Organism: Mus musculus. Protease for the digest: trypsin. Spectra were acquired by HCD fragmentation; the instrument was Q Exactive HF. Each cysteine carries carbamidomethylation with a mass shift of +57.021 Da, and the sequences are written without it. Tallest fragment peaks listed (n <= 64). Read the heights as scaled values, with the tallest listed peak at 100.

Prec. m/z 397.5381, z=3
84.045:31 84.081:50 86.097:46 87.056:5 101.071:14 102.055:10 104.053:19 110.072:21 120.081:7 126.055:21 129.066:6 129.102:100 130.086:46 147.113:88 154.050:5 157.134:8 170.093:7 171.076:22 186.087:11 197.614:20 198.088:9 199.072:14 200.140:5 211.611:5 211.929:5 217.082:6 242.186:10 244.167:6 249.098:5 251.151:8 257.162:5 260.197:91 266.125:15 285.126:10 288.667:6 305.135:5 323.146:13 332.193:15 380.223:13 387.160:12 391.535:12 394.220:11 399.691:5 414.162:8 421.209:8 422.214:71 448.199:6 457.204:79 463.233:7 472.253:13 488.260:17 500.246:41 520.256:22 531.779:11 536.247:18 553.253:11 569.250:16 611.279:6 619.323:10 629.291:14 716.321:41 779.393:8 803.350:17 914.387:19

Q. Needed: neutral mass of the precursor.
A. A neutral mass of 1189.592 Da follows from (m/z − 1.00728) × 3.

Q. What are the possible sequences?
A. QSSEIRDDIK
Estimated probability: 99%

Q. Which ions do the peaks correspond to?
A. 147.11 [y1]; 260.20 [y2]; 380.22 [y6++]; 488.26 [y8++]; 531.78 [y9++]; 129.10 [y1-H2O]; 130.09 [y1-NH3]; 242.19 [y2-H2O]; 198.09 [b2-H2O]; 199.07 [b2-NH3]; 414.16 [b4-H2O]; 399.69 [b7-H2O++]; 914.39 [b8-NH3]; 457.20 [b8-H2O++]; 101.07 [a1]; 391.54 [parent-H2O+++]; 387.16 [int(RDD)]; 500.25 [int(IRDD)]; 84.05 [imm. E-H2O]; 84.08 [imm. K-NH3]; 86.10 [imm. L/I]; 102.06 [imm. E]